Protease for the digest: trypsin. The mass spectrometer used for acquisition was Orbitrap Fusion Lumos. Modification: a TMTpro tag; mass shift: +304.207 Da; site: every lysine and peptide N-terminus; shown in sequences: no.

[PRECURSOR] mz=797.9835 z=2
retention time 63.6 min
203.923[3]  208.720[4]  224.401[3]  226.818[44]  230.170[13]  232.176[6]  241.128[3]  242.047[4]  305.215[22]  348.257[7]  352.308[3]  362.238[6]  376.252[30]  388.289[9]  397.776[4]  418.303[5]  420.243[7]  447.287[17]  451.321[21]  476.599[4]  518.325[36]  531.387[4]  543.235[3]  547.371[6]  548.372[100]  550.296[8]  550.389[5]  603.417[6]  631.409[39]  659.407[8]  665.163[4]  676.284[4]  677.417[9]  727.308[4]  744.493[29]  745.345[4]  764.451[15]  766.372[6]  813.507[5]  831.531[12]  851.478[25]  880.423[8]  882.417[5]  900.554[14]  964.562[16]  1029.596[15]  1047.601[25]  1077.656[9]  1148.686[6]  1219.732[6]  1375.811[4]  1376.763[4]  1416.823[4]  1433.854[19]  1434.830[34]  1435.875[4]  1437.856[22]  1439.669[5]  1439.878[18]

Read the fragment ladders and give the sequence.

The 2+ precursor at m/z 797.9835 corresponds to a neutral mass of 1593.952 Da.

y series read C-terminus first; origin at water plus a proton (19.018):
y1 451.321: +432.303 = K(+304.21)
y2 548.372: +97.051 = P
y3 677.417: +129.045 = E
y4 764.451: +87.034 = S
y5 851.478: +87.027 = S
y6 964.562: +113.084 = L/I
y7 1077.656: +113.094 = L/I
y8 1148.686: +71.030 = A
y9 1219.732: +71.046 = A
Spacing between the final y ion and MH+: 375.23 = A with the terminal +304.21

The b series goes from the N-terminus, and its starting value is a proton (1.007):
b1 376.252: +375.245 = A with the terminal +304.21
b2 447.287: +71.035 = A
b3 518.325: +71.038 = A
b4 631.409: +113.084 = L/I
b5 744.493: +113.084 = L/I
b6 831.531: +87.038 = S
b8 1047.601: +216.070 = perhaps D + T, or E + S (order unknown)
Step from the last b ion to MH+ less water: 529.35 = perhaps K(+304.21) + P (order unknown)

AAALLSSEPK, calculated mass 1593.959 Da, is the peptide that was matched. Telling L from I takes more than these masses.

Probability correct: 99%
Peaks accounted for: tag ion (305.215) | a1+ (348.257) | b1+ (376.252) | b2+ (447.287) | y1+ (451.321) | b3+ (518.325) | y2+ (548.372) | a4+ (603.417) | b4+ (631.409) | y3-H2O+ (659.407) | y3+ (677.417) | b5+ (744.493) | y4+ (764.451) | b6-H2O+ (813.507) | b6+ (831.531) | y5+ (851.478) | b7-H2O+ (900.554) | y6+ (964.562) | b8-H2O+ (1029.596) | b8+ (1047.601) | y7+ (1077.656) | y8+ (1148.686) | y9+ (1219.732)